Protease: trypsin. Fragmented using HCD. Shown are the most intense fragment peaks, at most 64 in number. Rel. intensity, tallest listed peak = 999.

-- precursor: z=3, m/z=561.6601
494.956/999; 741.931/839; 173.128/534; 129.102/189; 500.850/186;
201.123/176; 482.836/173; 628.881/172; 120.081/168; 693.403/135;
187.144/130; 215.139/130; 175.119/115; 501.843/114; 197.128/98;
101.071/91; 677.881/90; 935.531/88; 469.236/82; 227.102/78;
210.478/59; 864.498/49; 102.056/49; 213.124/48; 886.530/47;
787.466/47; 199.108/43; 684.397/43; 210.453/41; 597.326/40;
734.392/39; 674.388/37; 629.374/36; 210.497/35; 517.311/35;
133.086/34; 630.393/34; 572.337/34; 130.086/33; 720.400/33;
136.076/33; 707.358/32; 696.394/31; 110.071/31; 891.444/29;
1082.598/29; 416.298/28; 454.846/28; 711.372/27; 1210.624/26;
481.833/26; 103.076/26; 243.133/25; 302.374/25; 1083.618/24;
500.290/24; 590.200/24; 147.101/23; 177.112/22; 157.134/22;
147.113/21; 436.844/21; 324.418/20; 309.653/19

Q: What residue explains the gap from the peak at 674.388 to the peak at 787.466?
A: The peaks are 113.078 apart, matching leucine or isoleucine (L/I) with residue mass 113.084.

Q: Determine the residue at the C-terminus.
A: Residue: lysine (K).

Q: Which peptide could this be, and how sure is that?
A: TVPEIEKVIEELRK 99%

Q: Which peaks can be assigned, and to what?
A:
147.11: y1
416.30: y3
674.39: y5
787.47: y6
886.53: y7
572.34: y9++
628.88: y10++
693.40: y11++
741.93: y12++
494.96: y12+++
201.12: b2
129.10: y1-H2O
130.09: y1-NH3
684.40: y11-H2O++
173.13: a2
597.33: int(PEIEK)
696.39: int(PEIEKV)
102.06: Imm-E